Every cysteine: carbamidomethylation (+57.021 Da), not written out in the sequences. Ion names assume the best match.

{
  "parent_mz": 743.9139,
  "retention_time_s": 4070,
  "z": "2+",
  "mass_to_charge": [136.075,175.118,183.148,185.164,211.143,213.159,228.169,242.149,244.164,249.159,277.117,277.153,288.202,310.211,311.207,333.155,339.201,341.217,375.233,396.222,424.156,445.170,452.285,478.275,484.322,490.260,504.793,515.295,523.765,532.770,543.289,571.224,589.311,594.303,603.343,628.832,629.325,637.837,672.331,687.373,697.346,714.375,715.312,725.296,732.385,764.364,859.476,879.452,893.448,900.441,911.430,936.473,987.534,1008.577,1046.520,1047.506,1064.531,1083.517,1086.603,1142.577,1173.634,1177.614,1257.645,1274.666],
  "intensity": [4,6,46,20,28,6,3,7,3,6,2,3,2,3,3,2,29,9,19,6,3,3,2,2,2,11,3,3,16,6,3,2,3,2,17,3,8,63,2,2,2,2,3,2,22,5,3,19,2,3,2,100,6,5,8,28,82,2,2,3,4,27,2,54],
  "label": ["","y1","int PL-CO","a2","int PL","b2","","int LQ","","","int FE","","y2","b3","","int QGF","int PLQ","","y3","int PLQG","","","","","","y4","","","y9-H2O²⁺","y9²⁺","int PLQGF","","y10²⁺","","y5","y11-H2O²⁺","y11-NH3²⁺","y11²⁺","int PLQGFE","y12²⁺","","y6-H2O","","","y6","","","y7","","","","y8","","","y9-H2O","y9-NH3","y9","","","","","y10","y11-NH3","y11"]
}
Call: LVPLQGFELDSLR
P(correct): 99%
Alternatives: -
Molecular formula: C68H111N17O20
Precursor mass error: -4.0 ppm
Bonds covered: 12 of 12
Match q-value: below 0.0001
Measured neutral mass: 1485.813 Da
Order not shown by the fragments: none

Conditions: Proteolysis: trypsin. Measured on Orbitrap Fusion Lumos (HCD).